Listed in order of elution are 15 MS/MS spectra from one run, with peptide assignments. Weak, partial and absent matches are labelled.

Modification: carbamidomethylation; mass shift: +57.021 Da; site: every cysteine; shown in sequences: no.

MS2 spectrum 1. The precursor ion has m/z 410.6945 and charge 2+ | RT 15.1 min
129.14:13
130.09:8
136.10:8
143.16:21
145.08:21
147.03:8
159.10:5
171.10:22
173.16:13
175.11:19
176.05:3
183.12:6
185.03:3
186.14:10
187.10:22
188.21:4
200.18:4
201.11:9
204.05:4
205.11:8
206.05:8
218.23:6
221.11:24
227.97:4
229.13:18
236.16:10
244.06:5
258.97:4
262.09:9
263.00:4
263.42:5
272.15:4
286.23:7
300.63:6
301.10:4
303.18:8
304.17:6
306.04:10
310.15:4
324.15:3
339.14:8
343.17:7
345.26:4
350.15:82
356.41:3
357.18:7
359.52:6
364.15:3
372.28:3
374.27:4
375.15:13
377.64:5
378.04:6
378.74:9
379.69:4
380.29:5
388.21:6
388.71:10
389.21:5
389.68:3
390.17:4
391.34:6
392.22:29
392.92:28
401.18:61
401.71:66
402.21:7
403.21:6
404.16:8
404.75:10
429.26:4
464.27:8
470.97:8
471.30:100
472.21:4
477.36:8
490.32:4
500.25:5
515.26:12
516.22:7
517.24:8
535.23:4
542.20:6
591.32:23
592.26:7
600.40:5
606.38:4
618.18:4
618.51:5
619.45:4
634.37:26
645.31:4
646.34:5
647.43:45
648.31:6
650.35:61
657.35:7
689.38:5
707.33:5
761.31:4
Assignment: AVDAAMDK
ID confidence: almost certain
Modifications: none; Molecular formula: C33H57N9O13S; Species: Prymnesium parvum
Identified fragments:
y1 147.03
y2 262.09
y4 464.27
y5 535.23
y6 650.35
b2 171.10
b3 286.23
b4 357.18
y1-H2O 129.14
y5-H2O 517.24
b4-H2O 339.14
a2 143.16
y3-H2O or y7^2 375.15
precursor-H2O^2 401.71

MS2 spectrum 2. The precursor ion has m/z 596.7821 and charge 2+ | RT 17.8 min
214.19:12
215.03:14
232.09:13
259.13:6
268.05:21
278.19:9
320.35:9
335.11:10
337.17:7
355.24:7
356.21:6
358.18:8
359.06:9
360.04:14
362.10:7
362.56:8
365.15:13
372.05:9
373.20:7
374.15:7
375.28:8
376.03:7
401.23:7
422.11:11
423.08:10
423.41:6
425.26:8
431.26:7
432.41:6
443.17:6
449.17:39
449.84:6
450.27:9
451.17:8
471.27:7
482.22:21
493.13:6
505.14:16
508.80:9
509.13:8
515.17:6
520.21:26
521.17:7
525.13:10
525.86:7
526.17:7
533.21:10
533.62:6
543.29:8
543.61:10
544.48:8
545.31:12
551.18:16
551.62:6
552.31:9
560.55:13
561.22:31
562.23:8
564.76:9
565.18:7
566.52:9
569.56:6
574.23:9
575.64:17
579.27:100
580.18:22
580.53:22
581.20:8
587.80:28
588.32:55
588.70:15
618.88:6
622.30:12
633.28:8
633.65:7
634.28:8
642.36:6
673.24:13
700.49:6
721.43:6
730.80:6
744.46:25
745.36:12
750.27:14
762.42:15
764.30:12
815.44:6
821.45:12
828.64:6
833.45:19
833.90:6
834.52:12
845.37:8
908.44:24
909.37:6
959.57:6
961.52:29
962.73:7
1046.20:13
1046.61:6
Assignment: ACQAELASQSK
ID confidence: almost certain
Modifications: only the fixed ones; Molecular formula: C47H81N15O19S; Species: Prymnesium parvum
Identified fragments:
y3 362.10
y4 449.17
y5 520.21
y6 633.28
y7 762.42
y8 833.45
y9 961.52
y10^2 561.22
b2 232.09
b3 360.04
b6 673.24
y8-H2O 815.44
b7 or y7-H2O 744.46
precursor-H2O^2 587.80
y5 iso1 521.17

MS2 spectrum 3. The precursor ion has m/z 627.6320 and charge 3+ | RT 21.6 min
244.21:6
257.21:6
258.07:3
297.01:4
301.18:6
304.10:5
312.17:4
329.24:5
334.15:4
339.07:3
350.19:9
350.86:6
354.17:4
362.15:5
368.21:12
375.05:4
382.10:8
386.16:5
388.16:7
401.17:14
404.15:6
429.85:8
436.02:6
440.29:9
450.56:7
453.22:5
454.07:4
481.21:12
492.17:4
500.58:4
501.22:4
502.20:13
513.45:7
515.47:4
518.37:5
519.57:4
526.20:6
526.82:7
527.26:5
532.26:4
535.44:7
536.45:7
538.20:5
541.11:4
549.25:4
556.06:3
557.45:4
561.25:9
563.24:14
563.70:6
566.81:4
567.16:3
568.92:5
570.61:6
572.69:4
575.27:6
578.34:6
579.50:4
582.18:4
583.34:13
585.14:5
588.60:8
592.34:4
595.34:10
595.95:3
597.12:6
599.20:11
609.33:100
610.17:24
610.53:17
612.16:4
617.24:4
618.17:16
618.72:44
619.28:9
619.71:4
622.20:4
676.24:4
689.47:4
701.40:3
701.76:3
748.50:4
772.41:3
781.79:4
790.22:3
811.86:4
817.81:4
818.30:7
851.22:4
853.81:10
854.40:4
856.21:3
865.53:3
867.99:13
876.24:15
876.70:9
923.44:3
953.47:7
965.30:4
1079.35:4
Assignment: no reliable match

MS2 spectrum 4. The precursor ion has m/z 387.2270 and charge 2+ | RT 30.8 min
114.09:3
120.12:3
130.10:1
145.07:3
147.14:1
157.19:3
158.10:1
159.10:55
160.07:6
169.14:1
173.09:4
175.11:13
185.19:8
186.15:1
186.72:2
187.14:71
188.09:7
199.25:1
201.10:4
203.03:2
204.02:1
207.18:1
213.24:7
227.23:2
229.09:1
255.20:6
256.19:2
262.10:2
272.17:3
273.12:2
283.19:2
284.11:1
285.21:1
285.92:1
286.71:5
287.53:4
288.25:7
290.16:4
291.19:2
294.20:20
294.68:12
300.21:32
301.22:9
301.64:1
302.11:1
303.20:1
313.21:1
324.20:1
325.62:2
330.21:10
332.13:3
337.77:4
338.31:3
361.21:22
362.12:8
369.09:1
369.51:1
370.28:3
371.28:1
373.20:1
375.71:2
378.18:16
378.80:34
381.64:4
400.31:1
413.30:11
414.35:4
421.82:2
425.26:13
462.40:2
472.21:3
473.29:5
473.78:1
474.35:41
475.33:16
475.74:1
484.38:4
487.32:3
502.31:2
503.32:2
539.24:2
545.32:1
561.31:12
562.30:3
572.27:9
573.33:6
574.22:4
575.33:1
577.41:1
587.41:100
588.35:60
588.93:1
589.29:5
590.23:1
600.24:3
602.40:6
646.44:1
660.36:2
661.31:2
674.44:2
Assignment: SVIIADR
ID confidence: more likely than not
Identified fragments:
y1 175.11
y2 290.16
y3 361.21
y4 474.35
y5 587.41
y5^2 294.20
b2 187.14
b3 300.21
b4 413.30
b5 484.38
y1-H2O 157.19
a2 159.10
precursor-H2O^2 378.18
y3 iso1 362.12
b4 iso1 414.35
y4 iso1 475.33

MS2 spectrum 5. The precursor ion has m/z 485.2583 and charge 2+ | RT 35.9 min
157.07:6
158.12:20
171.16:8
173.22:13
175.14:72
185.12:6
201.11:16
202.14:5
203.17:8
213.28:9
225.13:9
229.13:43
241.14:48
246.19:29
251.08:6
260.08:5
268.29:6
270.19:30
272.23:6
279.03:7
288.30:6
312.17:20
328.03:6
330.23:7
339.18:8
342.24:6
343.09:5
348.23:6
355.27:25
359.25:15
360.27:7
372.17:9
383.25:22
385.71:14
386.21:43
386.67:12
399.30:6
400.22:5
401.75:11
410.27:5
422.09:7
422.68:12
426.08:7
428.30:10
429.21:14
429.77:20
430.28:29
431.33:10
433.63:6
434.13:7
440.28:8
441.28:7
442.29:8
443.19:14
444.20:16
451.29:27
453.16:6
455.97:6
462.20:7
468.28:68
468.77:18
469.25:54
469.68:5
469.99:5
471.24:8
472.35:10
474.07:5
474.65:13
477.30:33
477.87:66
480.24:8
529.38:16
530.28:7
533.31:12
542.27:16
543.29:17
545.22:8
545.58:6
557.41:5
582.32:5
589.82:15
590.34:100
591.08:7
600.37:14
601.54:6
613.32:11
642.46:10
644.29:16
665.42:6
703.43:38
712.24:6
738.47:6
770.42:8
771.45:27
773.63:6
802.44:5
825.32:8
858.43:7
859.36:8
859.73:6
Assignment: no confident match

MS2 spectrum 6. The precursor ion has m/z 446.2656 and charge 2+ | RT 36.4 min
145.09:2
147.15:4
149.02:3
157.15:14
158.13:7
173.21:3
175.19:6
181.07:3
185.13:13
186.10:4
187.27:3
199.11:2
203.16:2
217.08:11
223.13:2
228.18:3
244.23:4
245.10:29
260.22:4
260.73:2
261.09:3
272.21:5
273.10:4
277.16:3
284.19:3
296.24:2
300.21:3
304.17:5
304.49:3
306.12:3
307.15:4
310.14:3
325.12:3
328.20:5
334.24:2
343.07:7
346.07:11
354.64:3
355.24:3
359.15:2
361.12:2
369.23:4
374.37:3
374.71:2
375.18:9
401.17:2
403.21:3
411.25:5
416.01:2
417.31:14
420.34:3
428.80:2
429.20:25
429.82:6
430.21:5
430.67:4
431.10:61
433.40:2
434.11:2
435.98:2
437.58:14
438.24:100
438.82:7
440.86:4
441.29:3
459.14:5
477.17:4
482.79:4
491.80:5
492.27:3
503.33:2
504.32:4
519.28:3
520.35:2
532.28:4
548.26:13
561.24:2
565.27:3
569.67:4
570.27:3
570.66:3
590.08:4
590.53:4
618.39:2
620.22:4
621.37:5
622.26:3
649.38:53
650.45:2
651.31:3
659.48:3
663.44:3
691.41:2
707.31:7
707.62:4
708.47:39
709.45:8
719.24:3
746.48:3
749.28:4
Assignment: no confident match

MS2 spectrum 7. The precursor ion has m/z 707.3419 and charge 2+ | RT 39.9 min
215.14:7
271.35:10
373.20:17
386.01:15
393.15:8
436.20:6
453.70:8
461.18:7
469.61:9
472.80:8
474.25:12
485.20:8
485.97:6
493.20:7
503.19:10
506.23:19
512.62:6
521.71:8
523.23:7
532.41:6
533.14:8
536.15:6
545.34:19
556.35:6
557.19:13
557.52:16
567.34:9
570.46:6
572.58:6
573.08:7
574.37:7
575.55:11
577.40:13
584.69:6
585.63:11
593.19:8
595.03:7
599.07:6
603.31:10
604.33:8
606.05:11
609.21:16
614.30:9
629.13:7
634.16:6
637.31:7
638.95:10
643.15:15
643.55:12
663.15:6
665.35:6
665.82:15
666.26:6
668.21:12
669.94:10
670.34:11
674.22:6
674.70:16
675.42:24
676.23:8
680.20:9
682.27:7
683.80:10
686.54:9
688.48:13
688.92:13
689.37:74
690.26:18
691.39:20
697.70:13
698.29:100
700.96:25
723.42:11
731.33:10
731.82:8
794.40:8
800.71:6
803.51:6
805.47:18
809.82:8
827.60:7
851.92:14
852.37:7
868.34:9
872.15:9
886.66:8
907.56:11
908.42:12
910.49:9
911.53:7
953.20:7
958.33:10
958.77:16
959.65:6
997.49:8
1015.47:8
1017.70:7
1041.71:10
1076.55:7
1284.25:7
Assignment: no confident match

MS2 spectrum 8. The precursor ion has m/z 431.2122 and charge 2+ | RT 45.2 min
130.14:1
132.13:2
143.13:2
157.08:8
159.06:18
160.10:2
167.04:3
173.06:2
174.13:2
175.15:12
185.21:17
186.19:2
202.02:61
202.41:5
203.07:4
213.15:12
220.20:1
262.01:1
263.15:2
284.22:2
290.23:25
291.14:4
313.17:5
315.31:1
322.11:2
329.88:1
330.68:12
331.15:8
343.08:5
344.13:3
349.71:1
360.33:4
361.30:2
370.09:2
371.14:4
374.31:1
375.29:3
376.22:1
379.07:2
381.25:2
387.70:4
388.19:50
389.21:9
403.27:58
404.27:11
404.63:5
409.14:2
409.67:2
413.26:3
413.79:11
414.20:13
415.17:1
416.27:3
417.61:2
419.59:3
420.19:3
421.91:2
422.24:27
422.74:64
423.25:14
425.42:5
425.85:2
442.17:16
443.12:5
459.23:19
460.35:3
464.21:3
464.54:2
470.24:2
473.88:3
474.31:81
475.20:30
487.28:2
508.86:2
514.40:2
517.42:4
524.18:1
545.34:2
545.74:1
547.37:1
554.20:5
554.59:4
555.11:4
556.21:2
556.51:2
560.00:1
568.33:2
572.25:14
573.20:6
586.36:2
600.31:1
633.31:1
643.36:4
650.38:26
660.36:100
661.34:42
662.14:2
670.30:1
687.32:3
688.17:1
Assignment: SNWAIDR
ID confidence: highly likely
Modifications: none; Molecular formula: C37H56N12O12; Species: Prymnesium parvum
Identified fragments:
y1 175.15
y2 290.23
y3 403.27
y4 474.31
y5 660.36
y5^2 330.68
b2 202.02
b3 388.19
b4 459.23
b5 572.25
b6 687.32
y5-NH3 643.36
b2-NH3 185.21
b3-H2O 370.09
b3-NH3 371.14
b4-NH3 442.17
b5-H2O 554.20
a2 174.13
precursor-H2O^2 422.24
Imm-W 159.06
b3 iso1 389.21
y3 iso1 404.27
b4-NH3 iso1 443.12
b4 iso1 460.35
y4 iso1 475.20
b5 iso1 573.20
y5 iso1 661.34
b6 iso1 688.17

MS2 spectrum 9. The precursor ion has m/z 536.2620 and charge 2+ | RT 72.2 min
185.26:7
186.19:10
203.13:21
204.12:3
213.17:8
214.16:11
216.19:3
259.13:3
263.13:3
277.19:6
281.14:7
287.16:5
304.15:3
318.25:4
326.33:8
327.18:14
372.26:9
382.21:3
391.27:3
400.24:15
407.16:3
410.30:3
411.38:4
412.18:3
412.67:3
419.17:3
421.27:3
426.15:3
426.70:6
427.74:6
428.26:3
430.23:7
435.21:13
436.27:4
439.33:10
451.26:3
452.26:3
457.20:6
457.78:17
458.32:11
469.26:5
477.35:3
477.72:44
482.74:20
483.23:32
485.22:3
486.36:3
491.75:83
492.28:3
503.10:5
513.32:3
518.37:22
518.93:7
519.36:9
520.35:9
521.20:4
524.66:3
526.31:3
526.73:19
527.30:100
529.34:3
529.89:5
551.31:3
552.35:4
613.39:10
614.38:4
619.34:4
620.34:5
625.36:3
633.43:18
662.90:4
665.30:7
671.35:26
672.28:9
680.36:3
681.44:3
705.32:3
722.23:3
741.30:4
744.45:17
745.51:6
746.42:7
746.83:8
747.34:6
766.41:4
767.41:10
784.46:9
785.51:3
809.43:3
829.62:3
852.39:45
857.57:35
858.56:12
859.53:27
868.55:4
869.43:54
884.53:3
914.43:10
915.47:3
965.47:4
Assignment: QNGHDLGFLA
ID confidence: more likely than not
Identified fragments:
y2 203.13
y4 407.16
y5 520.35
b5 552.35
b6 665.30
b7 722.23
b8 869.43
b8^2 435.21
b9^2 491.75
b4-H2O 419.17
b7-NH3 705.32
b8-NH3 852.39
b9-NH3 965.47
precursor-H2O^2 527.30
y5 iso1 521.20

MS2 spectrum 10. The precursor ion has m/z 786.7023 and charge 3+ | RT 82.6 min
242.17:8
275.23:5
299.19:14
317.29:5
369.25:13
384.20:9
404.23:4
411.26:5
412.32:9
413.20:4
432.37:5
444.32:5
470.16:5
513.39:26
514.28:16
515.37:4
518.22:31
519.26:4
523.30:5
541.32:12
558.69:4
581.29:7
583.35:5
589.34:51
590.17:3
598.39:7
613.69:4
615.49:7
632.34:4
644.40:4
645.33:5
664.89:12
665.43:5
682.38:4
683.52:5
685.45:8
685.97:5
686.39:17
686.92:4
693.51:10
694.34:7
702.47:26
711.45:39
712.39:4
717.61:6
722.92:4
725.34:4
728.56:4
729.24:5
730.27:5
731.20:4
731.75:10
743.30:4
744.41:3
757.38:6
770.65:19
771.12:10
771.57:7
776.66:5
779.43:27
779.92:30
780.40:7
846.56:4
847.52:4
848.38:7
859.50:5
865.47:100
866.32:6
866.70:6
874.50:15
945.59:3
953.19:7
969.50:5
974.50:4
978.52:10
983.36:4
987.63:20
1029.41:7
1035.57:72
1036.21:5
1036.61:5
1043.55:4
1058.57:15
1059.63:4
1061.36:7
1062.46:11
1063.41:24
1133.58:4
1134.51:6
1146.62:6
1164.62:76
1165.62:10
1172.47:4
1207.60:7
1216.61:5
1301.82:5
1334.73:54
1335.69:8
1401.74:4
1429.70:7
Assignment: unidentified

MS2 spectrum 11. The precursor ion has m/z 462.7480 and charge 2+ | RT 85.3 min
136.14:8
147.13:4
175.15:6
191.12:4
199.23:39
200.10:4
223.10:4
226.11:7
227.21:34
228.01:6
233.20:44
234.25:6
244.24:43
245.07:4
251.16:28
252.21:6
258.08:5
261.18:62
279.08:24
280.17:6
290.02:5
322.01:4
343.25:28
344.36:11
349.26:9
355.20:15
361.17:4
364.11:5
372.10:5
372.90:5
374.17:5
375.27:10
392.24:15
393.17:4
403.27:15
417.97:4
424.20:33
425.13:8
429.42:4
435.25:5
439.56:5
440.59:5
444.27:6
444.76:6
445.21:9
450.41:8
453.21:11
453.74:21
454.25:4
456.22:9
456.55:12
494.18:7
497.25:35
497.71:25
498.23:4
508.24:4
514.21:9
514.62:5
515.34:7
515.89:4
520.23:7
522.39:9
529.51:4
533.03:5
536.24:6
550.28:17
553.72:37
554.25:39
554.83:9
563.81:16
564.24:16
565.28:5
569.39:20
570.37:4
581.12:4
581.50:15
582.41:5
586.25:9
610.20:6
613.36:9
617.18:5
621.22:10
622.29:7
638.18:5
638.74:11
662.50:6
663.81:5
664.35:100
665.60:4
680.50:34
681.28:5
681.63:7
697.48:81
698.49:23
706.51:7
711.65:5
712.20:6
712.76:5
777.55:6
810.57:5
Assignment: FLNFIDR
ID confidence: highly likely
Modifications: none; Molecular formula: C44H65N11O11; Species: Prymnesium parvum
Identified fragments:
y1 175.15
y2 290.02
y3 403.27
y4 550.28
y5 664.35
b2 261.18
b3 375.27
b4 522.39
a2 233.20
precursor-H2O^2 453.74

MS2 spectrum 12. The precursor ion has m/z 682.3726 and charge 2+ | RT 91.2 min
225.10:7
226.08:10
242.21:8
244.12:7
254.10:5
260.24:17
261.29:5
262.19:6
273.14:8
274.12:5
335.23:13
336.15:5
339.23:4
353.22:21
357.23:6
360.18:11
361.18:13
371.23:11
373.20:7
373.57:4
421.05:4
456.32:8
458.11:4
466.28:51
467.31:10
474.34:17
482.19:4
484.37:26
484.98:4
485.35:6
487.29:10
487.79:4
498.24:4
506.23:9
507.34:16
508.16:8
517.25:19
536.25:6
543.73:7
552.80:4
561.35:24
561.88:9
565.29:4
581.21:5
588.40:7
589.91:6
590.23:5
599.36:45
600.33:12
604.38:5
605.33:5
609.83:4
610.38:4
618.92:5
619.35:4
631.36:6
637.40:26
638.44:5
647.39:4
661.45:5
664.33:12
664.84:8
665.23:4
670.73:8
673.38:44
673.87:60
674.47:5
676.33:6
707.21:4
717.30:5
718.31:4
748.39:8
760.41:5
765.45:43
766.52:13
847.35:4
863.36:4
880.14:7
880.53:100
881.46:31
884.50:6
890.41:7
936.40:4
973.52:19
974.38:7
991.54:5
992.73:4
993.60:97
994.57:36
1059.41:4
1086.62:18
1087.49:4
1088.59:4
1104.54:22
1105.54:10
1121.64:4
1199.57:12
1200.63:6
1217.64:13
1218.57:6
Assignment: VAAELGIGTYELK
ID confidence: about even
Identified fragments:
y2 260.24
y8 880.53
y9 993.60
y10^2 561.88
b3 242.21
b4 371.23
b5 484.37
b11 1104.54
b12 1217.64
b4-H2O 353.22
b5-H2O 466.28
b11-H2O 1086.62
b12-H2O 1199.57
a5 456.32
precursor-H2O^2 673.87
b5-H2O iso1 467.31
y8 iso1 881.46
y9 iso1 994.57
b11-H2O iso1 1087.49
b11 iso1 1105.54
b12-H2O iso1 1200.63
b12 iso1 1218.57

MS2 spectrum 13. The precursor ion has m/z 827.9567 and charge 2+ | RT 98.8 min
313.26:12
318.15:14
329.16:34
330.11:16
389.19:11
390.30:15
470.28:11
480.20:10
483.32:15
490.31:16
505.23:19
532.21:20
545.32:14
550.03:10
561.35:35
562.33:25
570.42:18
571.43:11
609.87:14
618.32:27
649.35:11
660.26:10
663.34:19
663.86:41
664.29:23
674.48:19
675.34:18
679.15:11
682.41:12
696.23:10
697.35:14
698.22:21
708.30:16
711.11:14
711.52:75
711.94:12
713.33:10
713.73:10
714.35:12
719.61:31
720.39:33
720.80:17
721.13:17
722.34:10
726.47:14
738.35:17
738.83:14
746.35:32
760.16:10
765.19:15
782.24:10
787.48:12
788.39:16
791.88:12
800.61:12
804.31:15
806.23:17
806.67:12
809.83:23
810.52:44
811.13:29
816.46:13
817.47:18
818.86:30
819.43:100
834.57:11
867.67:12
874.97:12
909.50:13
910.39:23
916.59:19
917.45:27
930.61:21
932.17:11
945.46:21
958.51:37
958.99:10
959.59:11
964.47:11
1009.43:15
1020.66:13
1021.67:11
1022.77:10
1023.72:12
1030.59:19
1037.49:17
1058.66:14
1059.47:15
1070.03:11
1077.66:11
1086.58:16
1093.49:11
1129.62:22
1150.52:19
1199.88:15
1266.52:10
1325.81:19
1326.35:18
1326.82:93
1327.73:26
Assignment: TNLPAQIEILATAGNK at M+1
ID confidence: more likely than not
Identified fragments:
y3 318.15
y4 389.19
y5 490.31
y6 561.35
y7 674.48
y8 787.48
y9 916.59
y13 1325.81
y13^2 663.86
b3 329.16
b7 738.35
b10 1093.49
b5-NH3 480.20
b7-H2O or y14^2 720.39
precursor-NH3^2 819.43

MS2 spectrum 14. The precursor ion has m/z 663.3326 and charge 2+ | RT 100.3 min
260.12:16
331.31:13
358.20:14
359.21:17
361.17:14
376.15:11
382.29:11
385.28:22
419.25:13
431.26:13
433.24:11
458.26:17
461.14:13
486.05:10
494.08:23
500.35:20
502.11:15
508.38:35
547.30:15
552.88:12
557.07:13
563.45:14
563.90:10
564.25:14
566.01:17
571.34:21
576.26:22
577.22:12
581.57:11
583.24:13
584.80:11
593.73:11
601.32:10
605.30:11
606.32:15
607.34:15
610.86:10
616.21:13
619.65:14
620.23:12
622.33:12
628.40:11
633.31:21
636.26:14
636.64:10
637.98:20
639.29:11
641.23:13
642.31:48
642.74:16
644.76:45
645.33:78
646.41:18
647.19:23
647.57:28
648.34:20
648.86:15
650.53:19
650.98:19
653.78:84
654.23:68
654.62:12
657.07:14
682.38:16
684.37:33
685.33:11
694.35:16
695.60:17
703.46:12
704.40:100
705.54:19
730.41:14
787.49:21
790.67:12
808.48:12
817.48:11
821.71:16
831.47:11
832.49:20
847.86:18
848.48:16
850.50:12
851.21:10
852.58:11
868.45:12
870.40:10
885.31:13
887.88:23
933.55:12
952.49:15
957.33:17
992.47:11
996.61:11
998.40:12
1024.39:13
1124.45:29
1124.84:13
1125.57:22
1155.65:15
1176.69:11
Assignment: no reliable match

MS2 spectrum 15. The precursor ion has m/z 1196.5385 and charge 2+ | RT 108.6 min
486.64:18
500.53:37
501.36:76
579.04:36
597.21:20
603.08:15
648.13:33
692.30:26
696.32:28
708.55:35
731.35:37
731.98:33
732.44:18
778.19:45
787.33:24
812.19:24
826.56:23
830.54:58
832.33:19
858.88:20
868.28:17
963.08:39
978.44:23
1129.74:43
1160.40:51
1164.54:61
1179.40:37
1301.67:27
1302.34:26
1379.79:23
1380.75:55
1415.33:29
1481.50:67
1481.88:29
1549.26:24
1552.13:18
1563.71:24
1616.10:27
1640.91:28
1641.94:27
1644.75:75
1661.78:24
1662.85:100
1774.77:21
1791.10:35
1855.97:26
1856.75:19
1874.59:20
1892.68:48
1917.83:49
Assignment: unassigned

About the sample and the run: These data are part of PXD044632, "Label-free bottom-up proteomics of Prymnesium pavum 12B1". The sample derives from Prymnesium parvum. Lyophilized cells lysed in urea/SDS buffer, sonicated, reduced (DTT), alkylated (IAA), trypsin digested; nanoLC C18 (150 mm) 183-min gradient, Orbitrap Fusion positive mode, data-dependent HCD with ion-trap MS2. Conditions of this sample: strain: 12B1; material: lyophilized cell pellet; extract: tryptic peptides (urea/SDS lysate). The protein sample was treated with trypsin for digestion. MS/MS on Orbitrap Fusion, fragmentation by CID. The fragment scans are low resolution (about ±0.5 m/z).